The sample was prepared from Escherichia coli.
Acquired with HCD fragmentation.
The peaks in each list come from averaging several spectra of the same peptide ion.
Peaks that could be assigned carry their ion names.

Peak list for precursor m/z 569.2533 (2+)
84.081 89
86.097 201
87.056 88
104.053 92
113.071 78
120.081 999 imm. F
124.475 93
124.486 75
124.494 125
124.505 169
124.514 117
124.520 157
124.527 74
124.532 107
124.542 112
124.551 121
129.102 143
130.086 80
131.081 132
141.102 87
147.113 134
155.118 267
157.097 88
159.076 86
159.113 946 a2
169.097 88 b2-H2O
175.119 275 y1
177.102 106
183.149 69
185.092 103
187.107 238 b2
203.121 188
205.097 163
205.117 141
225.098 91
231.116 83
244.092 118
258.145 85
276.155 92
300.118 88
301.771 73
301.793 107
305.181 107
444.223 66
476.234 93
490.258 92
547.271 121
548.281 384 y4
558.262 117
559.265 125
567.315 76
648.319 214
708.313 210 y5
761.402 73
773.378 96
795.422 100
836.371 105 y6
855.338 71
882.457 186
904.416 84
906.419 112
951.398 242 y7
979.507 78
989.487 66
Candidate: SVDQC[Carbamidomethyl]PFER - very strong
Chemical formula: C47H72N14O17S | Calculated mass: 1136.4921 Da | Intensity explained: 36% | Backbone bonds with an ion: 5 of 8 | Residues whose order the peaks leave open: S1-V2, P6-E8